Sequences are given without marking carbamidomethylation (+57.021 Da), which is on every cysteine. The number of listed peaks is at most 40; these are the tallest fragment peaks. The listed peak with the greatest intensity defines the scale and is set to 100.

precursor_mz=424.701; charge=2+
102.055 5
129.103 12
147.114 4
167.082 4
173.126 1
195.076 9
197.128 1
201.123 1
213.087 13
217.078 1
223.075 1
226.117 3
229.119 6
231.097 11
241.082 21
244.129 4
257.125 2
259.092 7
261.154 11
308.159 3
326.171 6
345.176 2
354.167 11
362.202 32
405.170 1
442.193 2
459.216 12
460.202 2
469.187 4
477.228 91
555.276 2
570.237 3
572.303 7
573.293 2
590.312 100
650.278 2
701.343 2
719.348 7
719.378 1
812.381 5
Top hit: EELDTNK
Posterior probability: 0.99
PTMs: none; Calculated monoisotopic mass: 847.3923 Da; Intensity explained: 86%; Neutral mass: 847.387 Da; Residues whose order the peaks leave open: none
Peaks accounted for: 590.312 -> y(5); 477.228 -> y(4); 362.202 -> y(3); 241.082 -> b(2)-18; 129.103 -> y(1)-18; 459.216 -> y(4)-18; 231.097 -> a(2); 261.154 -> y(2); 354.167 -> b(3)-18; 572.303 -> y(5)-18; 259.092 -> b(2); 719.348 -> y(6); 229.119 -> LD internal; 102.055 -> a(1); 469.187 -> b(4)-18; 147.114 -> y(1); 244.129 -> y(2)-17; 570.237 -> b(5)-18; 345.176 -> y(3)-17; 701.343 -> y(6)-18; 460.202 -> y(4)-17; 573.293 -> y(5)-17; 201.123 -> LD-28 internal

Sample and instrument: Enzyme used for proteolysis: trypsin. The instrument used was TripleTOF 6600.